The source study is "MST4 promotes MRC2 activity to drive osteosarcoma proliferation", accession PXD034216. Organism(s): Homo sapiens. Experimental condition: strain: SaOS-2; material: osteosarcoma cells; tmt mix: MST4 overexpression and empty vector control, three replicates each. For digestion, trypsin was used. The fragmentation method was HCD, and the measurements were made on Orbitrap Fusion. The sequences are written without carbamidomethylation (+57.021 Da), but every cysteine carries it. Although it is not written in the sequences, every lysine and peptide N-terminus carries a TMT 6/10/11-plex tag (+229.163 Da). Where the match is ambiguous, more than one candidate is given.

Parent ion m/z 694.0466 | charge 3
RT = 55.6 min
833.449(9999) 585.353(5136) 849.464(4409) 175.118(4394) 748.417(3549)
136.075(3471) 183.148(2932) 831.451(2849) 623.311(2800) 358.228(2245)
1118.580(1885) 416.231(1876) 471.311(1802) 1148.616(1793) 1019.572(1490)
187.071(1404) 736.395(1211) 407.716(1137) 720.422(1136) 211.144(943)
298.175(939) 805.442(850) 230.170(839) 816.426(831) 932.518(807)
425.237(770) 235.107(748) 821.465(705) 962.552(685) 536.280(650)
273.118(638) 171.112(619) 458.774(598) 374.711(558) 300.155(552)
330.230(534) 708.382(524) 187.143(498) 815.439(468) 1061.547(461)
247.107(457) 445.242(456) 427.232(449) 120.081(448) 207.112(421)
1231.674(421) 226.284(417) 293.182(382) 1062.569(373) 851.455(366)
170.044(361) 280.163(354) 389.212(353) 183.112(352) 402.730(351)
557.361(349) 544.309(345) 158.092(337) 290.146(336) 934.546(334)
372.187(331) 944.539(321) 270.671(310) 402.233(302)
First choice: QLNYTIGEVPISFVDR
Confidence: 99%
Elemental formula: C92[13C]4H151N22[15N]O28; Monoisotopic mass: 2079.1203 Da; Precursor mass error: -1.1 ppm; Backbone bonds with an ion: 15 of 15; Measured neutral mass: 2079.118 Da; Residues the ladder does not order: none
Peak labels:
833.449(9999) [y7] 585.353(5136) [b3] 849.464(4409) [b5] 175.118(4394) [y1] 748.417(3549) [b4]
136.075(3471) [immonium Y] 183.148(2932) [int. PI-CO] 831.451(2849) [b5-H2O] 623.311(2800) [y5] 358.228(2245) [b1]
1118.580(1885) [y10] 416.231(1876) [?] 471.311(1802) [b2] 1148.616(1793) [b8] 1019.572(1490) [b7]
187.071(1404) [int. GE] 736.395(1211) [y6] 407.716(1137) [?] 720.422(1136) [a4] 211.144(943) [int. PI]
298.175(939) [int. PIS] 805.442(850) [?] 230.170(839) [tag ion] 816.426(831) [y7-NH3] 932.518(807) [y8]
425.237(770) [?] 235.107(748) [int. SF] 821.465(705) [a5] 962.552(685) [b6] 536.280(650) [y4]
273.118(638) [y2-NH3] 171.112(619) [int. IG] 458.774(598) [?] 374.711(558) [?] 300.155(552) [int. IGE]
330.230(534) [a1] 708.382(524) [?] 187.143(498) [?] 815.439(468) [y7-H2O] 1061.547(461) [y9]
247.107(457) [?] 445.242(456) [int. PISF] 427.232(449) [?] 120.081(448) [immonium F] 207.112(421) [int. SF-CO]
1231.674(421) [y11] 226.284(417) [?] 293.182(382) [?] 1062.569(373) [?] 851.455(366) [?]
170.044(361) [?] 280.163(354) [int. PIS-H2O] 389.212(353) [y3] 183.112(352) [?] 402.730(351) [?]
557.361(349) [a3] 544.309(345) [int. PISFV] 158.092(337) [y1-NH3] 290.146(336) [y2] 934.546(334) [?]
372.187(331) [y3-NH3] 944.539(321) [b6-H2O] 270.671(310) [?] 402.233(302) [?]